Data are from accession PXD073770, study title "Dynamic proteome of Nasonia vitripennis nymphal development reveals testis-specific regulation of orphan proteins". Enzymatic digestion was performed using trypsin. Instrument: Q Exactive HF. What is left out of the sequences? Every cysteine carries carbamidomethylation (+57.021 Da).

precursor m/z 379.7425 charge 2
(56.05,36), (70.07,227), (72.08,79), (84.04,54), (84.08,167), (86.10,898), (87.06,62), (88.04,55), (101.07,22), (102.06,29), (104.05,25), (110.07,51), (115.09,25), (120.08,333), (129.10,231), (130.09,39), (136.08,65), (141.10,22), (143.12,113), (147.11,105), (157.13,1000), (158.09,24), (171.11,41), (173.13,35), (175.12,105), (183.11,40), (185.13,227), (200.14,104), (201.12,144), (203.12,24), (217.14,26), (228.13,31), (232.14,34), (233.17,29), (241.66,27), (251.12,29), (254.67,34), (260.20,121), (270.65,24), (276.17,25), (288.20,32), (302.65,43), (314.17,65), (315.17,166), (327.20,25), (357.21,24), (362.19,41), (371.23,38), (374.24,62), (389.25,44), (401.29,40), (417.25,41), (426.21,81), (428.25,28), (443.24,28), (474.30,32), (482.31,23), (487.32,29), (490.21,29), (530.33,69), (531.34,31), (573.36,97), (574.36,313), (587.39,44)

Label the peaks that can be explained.
147.11 [y1 +K], 260.20 [y2 +L], 374.24 [y3 +N], 487.32 [y4 +L], 574.36 [y5 +S], 185.13 [b2 +AI], 129.10 [y1-H2O], 130.09 [y1-NH3], 357.21 [y3-NH3], 157.13 [a2], 173.13 [int IS-CO], 183.11 [int IS-H2O], 200.14 [int LN-CO], 201.12 [int IS], 228.13 [int LN], 315.17 [int SLN], 428.25 [int ISLN], 84.08 [imm(K-NH3)], 86.10 [imm(L/I)], 87.06 [imm(N)]

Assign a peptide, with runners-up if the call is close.
  AISLNLK [fairly confident]
  ALSLNIK [doubtful]